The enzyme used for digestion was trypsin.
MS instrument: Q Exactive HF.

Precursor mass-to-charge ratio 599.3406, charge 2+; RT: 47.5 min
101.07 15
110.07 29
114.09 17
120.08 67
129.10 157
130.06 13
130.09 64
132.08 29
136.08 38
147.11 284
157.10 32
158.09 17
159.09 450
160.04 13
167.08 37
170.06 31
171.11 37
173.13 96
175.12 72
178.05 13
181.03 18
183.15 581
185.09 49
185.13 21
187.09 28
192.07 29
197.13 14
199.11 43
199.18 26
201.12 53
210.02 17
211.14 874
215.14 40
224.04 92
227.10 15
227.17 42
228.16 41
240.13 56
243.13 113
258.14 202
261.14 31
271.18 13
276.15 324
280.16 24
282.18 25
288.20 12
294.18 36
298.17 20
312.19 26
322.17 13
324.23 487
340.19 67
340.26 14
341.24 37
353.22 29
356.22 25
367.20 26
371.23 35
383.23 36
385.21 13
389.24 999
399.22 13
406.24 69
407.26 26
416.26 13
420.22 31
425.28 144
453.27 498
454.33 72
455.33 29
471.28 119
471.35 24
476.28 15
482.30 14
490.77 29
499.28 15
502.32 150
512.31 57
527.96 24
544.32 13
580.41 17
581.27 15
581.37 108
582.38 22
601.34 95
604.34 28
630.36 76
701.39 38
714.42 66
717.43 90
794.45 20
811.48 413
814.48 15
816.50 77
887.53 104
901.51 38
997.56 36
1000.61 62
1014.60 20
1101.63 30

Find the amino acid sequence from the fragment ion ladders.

Precursor (2+) at m/z 599.3406: neutral mass 1196.667 Da.

Reading from the C-terminal end, the y series starts at water plus a proton (19.018):
y1 175.12: +156.10 = R
y2 288.20: +113.08 = L/I
y3 416.26: +128.06 = Q
y4 544.32: +128.06 = Q
y5 601.34: +57.02 = G
y6 714.42: +113.08 = L/I
y7 811.48: +97.06 = P
y8 997.56: +186.08 = W
Step from the final y ion to the whole peptide (MH+): 200.11 = a gap that could be L/I + S, or T + V

Sequence with mass gaps: <gap 200.11>WPLGQQLR. Read L as L or I.

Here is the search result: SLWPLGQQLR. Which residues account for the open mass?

The gap of 200.11 is SL, calculated 200.116.
Whole peptide: calculated 1196.667 Da, measured 1196.667.

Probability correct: 99%
Fragment ions: 175.12 (y1), 288.20 (y2), 416.26 (y3), 544.32 (y4), 601.34 (y5), 714.42 (y6), 811.48 (y7), 406.24 (y7²⁺), 997.56 (y8), 499.28 (y8²⁺), 201.12 (b2), 158.09 (y1-NH3), 271.18 (y2-NH3), 794.45 (y7-NH3), 490.77 (y8-NH3²⁺), 173.13 (a2), 101.07 (imm(Q)), 159.09 (imm(W))
Probably co-isolated: TPLAVLQSTLR [z=2] - 199.11 (b2), 312.19 (b3), 383.23 (b4), 476.28 (y4), 482.30 (b5), 604.34 (y5), 717.43 (y6), 816.50 (y7), 887.53 (y8), 1000.61 (y9)